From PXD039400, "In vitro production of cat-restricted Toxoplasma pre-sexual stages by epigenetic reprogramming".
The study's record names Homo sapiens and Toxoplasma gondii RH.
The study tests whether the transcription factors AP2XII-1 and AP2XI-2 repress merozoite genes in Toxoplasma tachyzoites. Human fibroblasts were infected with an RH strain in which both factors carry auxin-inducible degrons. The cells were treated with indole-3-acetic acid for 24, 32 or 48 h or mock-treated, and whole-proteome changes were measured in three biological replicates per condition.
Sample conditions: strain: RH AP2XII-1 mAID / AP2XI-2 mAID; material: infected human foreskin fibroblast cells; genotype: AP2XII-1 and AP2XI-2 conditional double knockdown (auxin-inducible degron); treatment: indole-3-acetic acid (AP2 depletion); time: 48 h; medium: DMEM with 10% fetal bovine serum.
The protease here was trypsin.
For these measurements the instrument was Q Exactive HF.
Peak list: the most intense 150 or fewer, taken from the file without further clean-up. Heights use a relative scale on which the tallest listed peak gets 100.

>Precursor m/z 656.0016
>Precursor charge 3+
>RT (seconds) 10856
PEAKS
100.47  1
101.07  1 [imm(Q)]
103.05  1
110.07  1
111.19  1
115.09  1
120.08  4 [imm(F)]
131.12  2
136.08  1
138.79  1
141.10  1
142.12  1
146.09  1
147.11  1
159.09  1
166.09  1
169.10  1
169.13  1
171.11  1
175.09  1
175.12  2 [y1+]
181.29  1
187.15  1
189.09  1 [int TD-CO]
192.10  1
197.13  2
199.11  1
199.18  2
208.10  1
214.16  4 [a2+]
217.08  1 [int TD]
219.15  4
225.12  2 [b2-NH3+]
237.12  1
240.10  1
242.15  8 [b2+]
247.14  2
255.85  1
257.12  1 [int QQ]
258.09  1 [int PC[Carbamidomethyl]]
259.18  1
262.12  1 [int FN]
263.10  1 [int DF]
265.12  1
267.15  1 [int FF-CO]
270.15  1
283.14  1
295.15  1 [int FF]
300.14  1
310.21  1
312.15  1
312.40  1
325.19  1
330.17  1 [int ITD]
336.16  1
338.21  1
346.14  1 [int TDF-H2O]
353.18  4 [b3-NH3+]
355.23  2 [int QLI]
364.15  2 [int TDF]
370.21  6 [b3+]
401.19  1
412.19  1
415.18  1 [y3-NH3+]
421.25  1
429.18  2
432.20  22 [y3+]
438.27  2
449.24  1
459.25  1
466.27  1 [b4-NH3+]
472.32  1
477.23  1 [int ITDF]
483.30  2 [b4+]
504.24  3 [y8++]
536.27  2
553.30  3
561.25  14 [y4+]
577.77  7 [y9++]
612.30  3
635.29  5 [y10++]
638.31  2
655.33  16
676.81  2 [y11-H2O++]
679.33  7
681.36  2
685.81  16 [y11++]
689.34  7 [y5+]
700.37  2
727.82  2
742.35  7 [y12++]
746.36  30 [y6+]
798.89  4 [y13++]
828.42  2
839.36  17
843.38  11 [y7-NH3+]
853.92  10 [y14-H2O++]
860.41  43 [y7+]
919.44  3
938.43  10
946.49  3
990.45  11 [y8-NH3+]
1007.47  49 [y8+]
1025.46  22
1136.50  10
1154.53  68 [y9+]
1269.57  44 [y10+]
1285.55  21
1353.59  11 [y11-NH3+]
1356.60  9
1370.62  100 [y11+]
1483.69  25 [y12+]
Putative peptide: IQQLITDFFNGKEPC[Carbamidomethyl]R
Confidence in the match: 99%
Chemical formula: C87H136N24O26S | Precursor error: +2.6 ppm | Intensity explained: 76% | Backbone bonds with an ion: 13 of 15 | From protein: Heat shock protein 70, putative (BN1205_021100, A0A0F7V4M1) | Taxon: Toxoplasma gondii | Observed mass: 1964.983 Da | Residues the ladder does not order: I1-Q2, P14-C15